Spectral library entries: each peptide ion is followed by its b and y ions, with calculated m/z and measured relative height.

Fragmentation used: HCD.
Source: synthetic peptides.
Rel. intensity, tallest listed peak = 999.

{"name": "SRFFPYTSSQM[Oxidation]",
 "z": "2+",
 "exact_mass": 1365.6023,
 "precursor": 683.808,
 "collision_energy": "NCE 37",
 "msms": [[166.053,999,"y1"],[244.140,210,"b2"],[294.112,150,"y2"],[318.169,80,"b5++"],[381.144,100,"y3"],[391.209,170,"b3"],[450.224,40,"b7++"],[468.176,40,"y4"],[538.277,719,"b4"],[569.224,20,"y5"],[635.330,70,"b5"],[798.393,350,"b6"],[829.340,50,"y7"],[899.441,230,"b7"],[986.473,140,"b8"],[1073.505,130,"b9"],[1201.564,100,"b10"]]}

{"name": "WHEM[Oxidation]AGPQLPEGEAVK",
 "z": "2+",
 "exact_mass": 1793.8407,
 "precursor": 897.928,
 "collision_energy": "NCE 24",
 "msms": [[147.113,150,"y1"],[317.218,300,"y3"],[324.146,999,"b2"],[453.188,325,"b3"],[503.282,262,"y5"],[600.224,150,"b4"],[671.261,362,"b5"],[728.282,325,"b6"],[729.378,812,"y7"],[775.341,275,"b14++"],[804.888,575,"y15++"],[824.875,312,"b15++"],[953.393,162,"b8"],[1066.477,599,"b9"],[1067.573,287,"y10"],[1124.595,487,"y11"],[1195.632,300,"y12"],[1471.710,275,"y14"],[1549.674,175,"b14"]]}

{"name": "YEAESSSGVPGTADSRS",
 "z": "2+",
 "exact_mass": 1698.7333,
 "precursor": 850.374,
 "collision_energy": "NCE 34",
 "msms": [[262.151,30,"y2"],[293.113,320,"b2"],[349.183,350,"y3"],[364.150,150,"b3"],[395.688,10,"y8++"],[464.210,30,"y4"],[493.193,50,"b4"],[535.247,30,"y5"],[580.225,10,"b5"],[636.295,10,"y6"],[693.316,50,"y7"],[790.369,999,"y8"],[889.437,40,"y9"],[946.459,130,"y10"],[1033.491,120,"y11"],[1120.523,110,"y12"],[1207.555,150,"y13"],[1336.598,50,"y14"],[1407.635,50,"y15"]]}